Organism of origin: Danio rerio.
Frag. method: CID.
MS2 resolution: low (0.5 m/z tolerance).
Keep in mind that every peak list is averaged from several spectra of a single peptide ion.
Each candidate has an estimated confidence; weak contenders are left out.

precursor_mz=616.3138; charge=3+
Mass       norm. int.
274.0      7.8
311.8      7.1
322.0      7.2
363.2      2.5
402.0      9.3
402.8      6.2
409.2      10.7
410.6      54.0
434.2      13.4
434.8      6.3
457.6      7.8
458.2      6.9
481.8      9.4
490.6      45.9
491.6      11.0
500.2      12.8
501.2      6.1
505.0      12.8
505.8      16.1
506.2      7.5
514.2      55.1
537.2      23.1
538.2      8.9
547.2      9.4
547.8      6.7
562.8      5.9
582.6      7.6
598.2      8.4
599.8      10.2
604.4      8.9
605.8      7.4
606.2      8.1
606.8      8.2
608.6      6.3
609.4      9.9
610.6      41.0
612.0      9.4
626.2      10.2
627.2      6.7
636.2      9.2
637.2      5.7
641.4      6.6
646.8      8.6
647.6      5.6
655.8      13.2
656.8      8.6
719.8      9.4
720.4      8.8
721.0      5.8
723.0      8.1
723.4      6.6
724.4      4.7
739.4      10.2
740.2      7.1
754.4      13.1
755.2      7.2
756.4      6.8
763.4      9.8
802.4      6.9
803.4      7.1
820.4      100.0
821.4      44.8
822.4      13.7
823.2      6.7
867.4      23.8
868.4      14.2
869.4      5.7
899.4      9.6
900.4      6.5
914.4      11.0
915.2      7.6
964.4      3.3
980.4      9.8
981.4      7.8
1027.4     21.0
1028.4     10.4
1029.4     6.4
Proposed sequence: KPVDWGAIC[Carbamidomethyl]PSVQSFR 99%
PTMs: carbamidomethylation on C9 | Theoretical neutral mass: 1845.9196 Da | Intensity explained: 61% | Bond coverage: 9 of 15 | Residues the ladder does not order: K1-W5, G6-A7, F15-R16
Identified fragments: y3 = 409.2, y7++ = 410.6, b8++ = 434.2, y8-H2O++ = 481.8, y8++ = 490.6, b9++ = 514.2, y4 = 537.2, y4 M+1 = 538.2, y9++ = 547.2, b10++ = 562.8, b11++ = 606.2, prec-H2O+++ = 610.6, b5 = 626.2, y5 = 636.2, b12-H2O++ = 646.8, b12++ = 655.8, b13++ = 719.8, y6 = 723.4, b7 or b14-H2O++ = 754.4, b14++ = 763.4, y7 = 820.4, y7 M+1 = 821.4, b8 = 867.4, b8 M+1 = 868.4, y8 = 980.4, y8 M+1 = 981.4, b9 = 1027.4, b9 M+1 = 1028.4